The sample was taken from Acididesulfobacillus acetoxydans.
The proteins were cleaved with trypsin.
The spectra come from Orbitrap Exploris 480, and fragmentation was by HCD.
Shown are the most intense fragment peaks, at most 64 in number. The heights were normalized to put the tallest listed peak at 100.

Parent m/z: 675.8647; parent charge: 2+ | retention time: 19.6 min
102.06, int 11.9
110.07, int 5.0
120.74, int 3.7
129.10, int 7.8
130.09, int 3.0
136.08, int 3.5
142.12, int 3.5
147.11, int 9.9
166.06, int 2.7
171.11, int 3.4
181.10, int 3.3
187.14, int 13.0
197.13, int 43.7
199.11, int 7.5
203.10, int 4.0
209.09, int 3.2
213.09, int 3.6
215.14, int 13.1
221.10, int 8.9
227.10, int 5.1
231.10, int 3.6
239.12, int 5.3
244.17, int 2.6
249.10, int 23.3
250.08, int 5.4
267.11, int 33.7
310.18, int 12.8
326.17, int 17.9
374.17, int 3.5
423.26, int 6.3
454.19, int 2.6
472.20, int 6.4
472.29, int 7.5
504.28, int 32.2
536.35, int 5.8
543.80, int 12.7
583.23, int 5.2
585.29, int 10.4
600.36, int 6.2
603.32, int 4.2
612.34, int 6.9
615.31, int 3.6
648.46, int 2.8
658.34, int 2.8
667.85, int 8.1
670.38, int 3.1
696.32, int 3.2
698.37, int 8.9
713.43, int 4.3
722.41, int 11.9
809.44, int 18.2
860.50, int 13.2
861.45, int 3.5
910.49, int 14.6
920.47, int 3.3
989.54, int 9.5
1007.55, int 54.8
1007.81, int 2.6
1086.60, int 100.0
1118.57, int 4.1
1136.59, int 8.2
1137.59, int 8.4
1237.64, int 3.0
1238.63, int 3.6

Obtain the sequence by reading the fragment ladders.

For the precursor at m/z 675.8647 in charge state 2+, the neutral mass is 1349.715 Da.

y ladder (C-terminus first), start = water + proton (19.018):
y1 147.11: +128.09 = K
y2 310.18: +163.07 = Y
y3 423.26: +113.08 = L/I
y4 536.35: +113.09 = L/I
y(n) 722.41: +186.06 = a gap that could be W, or A + D, or E + G
y(n) 809.44: +87.03 = S
y(n) 910.49: +101.05 = T
y(n) 1007.55: +97.06 = P
y(n) 1136.59: +129.04 = E
y(n) 1237.64: +101.05 = T
Last y ion to whole peptide (MH+): 113.08 = L/I

Partial sequence: LTEPTS<186.06>LLYK. I and L are not distinguished.

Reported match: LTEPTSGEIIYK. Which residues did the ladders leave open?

186.06: GE, 186.064 by calculation
Whole peptide: calculated 1349.708 Da, measured 1349.715.

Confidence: 0.99
Interpreted peaks: 102.06 (E immonium) | 129.10 (y1-H2O) | 130.09 (y1-NH3) | 136.08 (Y immonium) | 147.11 (y1) | 171.11 (int(PT-CO)) | 181.10 (int(PT-H2O)) | 187.14 (a2) | 197.13 (b2-H2O) | 199.11 (int(PT)) | 203.10 (int(TE-CO)) | 209.09 (int(EP-H2O)) | 213.09 (int(TE-H2O)) | 215.14 (b2) | 227.10 (int(EP)) | 231.10 (int(TE)) | 310.18 (y2) | 326.17 (b3-H2O) | 423.26 (y3) | 472.20 (int(PTSGE)) | 504.28 (y9++) | 536.35 (y4) | 585.29 (int(PTSGEI)) | 722.41 (y6) | 809.44 (y7) | 910.49 (y8) | 989.54 (y9-H2O) | 1007.55 (y9) | 1118.57 (y10-H2O) | 1136.59 (y10) | 1137.59 (y10 13C) | 1237.64 (y11) | 1238.63 (y11 13C)